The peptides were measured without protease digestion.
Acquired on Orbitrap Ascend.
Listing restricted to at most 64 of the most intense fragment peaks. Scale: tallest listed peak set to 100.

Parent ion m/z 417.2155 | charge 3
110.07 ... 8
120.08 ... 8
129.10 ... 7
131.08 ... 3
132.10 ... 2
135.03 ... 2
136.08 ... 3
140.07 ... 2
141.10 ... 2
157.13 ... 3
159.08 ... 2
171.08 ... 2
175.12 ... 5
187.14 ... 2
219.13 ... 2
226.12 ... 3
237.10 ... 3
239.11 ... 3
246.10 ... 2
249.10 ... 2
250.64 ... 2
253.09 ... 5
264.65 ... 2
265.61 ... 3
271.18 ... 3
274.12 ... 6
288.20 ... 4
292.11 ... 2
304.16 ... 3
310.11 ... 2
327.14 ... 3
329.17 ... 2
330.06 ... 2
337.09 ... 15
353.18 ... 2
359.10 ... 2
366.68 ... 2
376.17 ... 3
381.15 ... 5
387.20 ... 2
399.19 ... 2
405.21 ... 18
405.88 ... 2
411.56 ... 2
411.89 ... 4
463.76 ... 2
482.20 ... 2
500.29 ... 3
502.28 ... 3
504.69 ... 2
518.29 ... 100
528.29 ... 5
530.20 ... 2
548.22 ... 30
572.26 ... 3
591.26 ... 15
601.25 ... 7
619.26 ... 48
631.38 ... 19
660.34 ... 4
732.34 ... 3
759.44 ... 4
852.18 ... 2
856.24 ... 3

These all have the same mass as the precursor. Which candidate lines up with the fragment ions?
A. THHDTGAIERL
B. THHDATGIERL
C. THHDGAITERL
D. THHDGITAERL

The answer is C. Counting the matched b and y ions gives 6 for A, 6 for B, 12 for C and 7 for D.

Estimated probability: 99%
Peak identities:
m/z 110.07: immonium H
m/z 132.10: y1
m/z 237.10: b4-H2O 2+
m/z 239.11: b2
m/z 246.10: b4 2+
m/z 250.64: y4-H2O 2+
m/z 253.09: internal HD
m/z 265.61: b5-H2O 2+
m/z 271.18: y2-NH3
m/z 288.20: y2
m/z 310.11: internal HDG
m/z 366.68: b7 2+
m/z 376.17: b3
m/z 381.15: internal HDGA
m/z 387.20: internal TER
m/z 500.29: y4-H2O
m/z 518.29: y4
m/z 548.22: b5
m/z 591.26: a6
m/z 601.25: b6-H2O
m/z 619.26: b6
m/z 631.38: y5
m/z 732.34: b7
m/z 759.44: y7